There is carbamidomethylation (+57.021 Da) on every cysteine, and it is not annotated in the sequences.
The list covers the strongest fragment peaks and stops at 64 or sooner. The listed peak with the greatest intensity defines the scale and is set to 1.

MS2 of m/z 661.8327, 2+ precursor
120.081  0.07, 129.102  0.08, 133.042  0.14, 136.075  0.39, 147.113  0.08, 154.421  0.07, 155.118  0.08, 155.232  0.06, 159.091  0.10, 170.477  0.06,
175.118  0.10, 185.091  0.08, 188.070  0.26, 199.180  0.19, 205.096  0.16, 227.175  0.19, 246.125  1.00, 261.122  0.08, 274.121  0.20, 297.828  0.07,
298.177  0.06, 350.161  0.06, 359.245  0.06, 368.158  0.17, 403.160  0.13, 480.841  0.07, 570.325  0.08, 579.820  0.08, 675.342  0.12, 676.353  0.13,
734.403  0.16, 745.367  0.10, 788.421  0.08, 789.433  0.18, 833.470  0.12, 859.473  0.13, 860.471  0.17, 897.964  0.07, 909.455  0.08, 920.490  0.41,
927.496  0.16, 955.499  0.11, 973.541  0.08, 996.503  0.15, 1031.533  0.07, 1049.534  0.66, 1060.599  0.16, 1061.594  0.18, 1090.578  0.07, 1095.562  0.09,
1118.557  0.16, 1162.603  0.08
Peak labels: 205.096 y1, 368.158 y2, 734.403 y5, 833.470 y6, 920.490 y7, 1049.534 y8, 1162.603 y9, 274.121 b2, 403.160 b3, 745.367 b6, 955.499 b8, 1118.557 b9, 1031.533 y8-H2O, 133.042 a1, 246.125 a2, 136.075 Imm-Y, 159.091 Imm-W
Sequence: CLESVRPIYW
P(correct): 99%
Next best: none close
Modified residues: only the fixed ones
Monoisotopic mass: 1321.6489 Da
Mass error: +1.5 ppm
Share of listed intensity explained: 53%
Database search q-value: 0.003
Protein match: Probable methylenetetrahydrofolate reductase (NADPH) (mthf-1, Q17693)
Species: Caenorhabditis elegans
Stretches of unproven order: P7-I8

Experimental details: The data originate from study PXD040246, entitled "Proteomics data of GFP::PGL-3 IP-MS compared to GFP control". Origin (species): Caenorhabditis elegans. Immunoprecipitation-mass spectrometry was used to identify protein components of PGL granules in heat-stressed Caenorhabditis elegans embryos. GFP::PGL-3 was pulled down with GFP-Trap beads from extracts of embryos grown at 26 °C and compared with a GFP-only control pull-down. Sample details: material: embryos; treatment: heat stress (26 °C); extract: GFP-Trap immunoprecipitation. Proteins were digested with trypsin. Instrument used: Orbitrap Exploris 480. Fragmentation used: HCD.